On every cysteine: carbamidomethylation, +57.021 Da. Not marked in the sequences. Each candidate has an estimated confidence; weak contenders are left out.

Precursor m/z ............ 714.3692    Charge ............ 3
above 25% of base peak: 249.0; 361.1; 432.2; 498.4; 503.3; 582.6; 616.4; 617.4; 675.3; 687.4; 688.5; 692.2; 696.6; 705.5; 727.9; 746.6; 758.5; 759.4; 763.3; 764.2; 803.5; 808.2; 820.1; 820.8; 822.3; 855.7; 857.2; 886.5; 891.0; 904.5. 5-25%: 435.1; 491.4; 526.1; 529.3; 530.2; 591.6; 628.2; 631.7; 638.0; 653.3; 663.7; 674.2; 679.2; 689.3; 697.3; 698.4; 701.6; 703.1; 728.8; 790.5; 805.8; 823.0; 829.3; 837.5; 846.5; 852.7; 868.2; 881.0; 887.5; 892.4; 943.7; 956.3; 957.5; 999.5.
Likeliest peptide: VIGVEPADSNCLQAALAAGER 99%
Modified residues: only the fixed ones
Mass error: +12.8 ppm
Share of listed intensity explained: 47%
Measured neutral mass: 2140.086 Da
Annotated peaks:
361.1: y3
432.2: y4
498.4: b5
503.3: y5
616.4: y6
617.4: y6+i
687.4: y7
692.2: b13^2
727.9: b14^2
758.5: y8
763.3: b15^2
820.1: b16^2
822.3: y16^2
846.5: b17-H2O^2
855.7: b17^2
886.5: y9
887.5: y9+i
891.0: b18^2
999.5: y10

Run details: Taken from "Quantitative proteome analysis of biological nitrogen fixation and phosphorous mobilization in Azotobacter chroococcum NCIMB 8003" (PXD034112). Conditions of this sample: organism: Azotobacter chroococcum; strain: NCIMB 8003; material: cells. The protease here was trypsin. The peptide ions were fragmented by CID; the mass spectrometer was Orbitrap Fusion. The fragment scans are low resolution (about ±0.5 m/z).